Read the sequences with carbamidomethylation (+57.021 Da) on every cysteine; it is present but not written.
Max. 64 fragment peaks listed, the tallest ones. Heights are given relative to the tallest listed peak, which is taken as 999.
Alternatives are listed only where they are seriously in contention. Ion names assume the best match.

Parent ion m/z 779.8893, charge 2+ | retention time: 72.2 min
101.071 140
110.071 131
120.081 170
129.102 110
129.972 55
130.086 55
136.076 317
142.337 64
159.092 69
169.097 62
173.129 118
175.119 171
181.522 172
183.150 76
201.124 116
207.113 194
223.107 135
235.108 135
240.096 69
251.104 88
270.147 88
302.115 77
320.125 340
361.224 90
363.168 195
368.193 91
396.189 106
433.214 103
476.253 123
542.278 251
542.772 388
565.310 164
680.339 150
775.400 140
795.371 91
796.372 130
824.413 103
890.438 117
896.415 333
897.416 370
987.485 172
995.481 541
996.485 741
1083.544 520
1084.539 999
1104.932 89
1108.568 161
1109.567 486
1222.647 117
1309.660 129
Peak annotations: y1 (175.119), y4 (565.310), y5 (680.339), y6 (795.371), y7 (896.415), y8 (995.481), y9 (1108.568), b2 (251.104), b3-H2O (320.125), b4-H2O (433.214), a2 (223.107), Y immonium (136.076), y7 13C (897.416)
Peptide: YSSLIVTDDNLYR
Confidence: firm
Next best: -
Mods: none
Elemental formula: C69H107N17O24
Bond coverage: 8 of 12
Protein: Uncharacterized protein (TGME49_209490, S8F8V2)
Protein positions: 423-435
Neutral mass: 1557.764 Da
Order taken from the database: Y1-S2, S3-L4, N10-Y12
Likely interfering peptide: SFQLPPNAVEDSVR (2+), giving b2 (235.108), y3 (361.224), b3 (363.168), b4 (476.253), y7 (775.400), y10 (1083.544)

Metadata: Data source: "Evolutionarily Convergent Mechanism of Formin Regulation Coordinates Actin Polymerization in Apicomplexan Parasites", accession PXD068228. This one is from Toxoplasma gondii ME49. The sample: strain: ME49; extract: in-gel tryptic digest. Digestion was done with trypsin. Acquisition instrument: Orbitrap Eclipse.